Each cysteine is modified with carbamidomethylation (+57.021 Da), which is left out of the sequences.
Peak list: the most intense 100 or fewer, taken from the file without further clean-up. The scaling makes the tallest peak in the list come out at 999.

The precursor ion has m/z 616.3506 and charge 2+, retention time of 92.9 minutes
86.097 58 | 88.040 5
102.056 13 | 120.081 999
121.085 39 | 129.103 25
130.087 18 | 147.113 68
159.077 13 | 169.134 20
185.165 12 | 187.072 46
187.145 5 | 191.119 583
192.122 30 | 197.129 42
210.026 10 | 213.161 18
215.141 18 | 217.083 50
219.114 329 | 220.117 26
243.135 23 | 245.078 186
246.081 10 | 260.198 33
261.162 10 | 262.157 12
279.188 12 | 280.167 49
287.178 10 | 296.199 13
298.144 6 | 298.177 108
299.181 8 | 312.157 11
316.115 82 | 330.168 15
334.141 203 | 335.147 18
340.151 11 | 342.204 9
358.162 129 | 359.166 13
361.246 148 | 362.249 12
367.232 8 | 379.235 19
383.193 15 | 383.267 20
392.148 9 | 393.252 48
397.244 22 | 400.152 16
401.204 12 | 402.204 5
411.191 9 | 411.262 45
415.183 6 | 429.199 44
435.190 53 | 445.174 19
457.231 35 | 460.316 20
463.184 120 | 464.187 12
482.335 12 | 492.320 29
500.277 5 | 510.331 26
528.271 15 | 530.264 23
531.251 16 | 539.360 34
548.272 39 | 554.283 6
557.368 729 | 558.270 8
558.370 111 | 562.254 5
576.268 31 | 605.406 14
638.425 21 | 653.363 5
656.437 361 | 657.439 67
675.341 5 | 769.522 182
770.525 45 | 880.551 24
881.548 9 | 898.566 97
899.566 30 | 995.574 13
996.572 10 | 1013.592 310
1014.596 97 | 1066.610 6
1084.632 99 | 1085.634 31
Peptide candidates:
1) FADEIVPVTIK | very high
Modified residues: none
Elemental formula: C58H94N12O17
Theoretical neutral mass: 1230.6860 Da
Precursor error: +0.5 ppm
Cleavages seen: 10 of 10
Measured neutral mass: 1230.687 Da
Stretches of unproven order: none
Ion assignments: 147.113 -> y1, 260.198 -> y2, 361.246 -> y3, 460.316 -> y4, 557.368 -> y5, 279.188 -> y5++, 656.437 -> y6, 769.522 -> y7, 898.566 -> y8, 1013.592 -> y9, 1084.632 -> y10, 219.114 -> b2, 334.141 -> b3, 463.184 -> b4, 576.268 -> b5, 675.341 -> b6, 129.103 -> y1-H2O, 130.087 -> y1-NH3, 539.360 -> y5-H2O, 638.425 -> y6-H2O, 880.551 -> y8-H2O, 995.574 -> y9-H2O, 1066.610 -> y10-H2O, 445.174 -> b4-H2O, 191.119 -> a2, 435.190 -> a4, 548.272 -> a5, 159.077 -> internal AD-CO, 169.134 -> internal VP-CO, 185.165 -> internal IV-CO, 187.072 -> internal AD, 187.145 -> internal TI-CO, 197.129 -> internal VP, 213.161 -> internal IV, 215.141 -> internal TI, 217.083 -> internal DE-CO, 243.135 -> internal EI, 245.078 -> internal DE, 280.167 -> internal PVT-H2O, 296.199 -> internal VPV, 298.177 -> internal PVT, 316.115 -> internal ADE, 340.151 -> internal DEI-H2O, 342.204 -> internal EIV, 358.162 -> internal DEI, 397.244 -> internal VPVT, 411.262 -> internal PVTI, 429.199 -> internal ADEI, 457.231 -> internal DEIV, 86.097 -> L/I immonium, 88.040 -> D immonium, 102.056 -> E immonium, 120.081 -> F immonium, 121.085 -> F immonium isotope, 192.122 -> a2 isotope, 220.117 -> b2 isotope, 246.081 -> internal DE isotope, 299.181 -> internal PVT isotope, 335.147 -> b3 isotope, 359.166 -> internal DEI isotope, 362.249 -> y3 isotope, 464.187 -> b4 isotope, 558.370 -> y5 isotope, 657.439 -> y6 isotope, 770.525 -> y7 isotope, 881.548 -> y8-H2O isotope, 899.566 -> y8 isotope, 996.572 -> y9-H2O isotope, 1014.596 -> y9 isotope, 1085.634 -> y10 isotope

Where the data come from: Digest: trypsin. The experiment used Q Exactive as its mass spectrometer.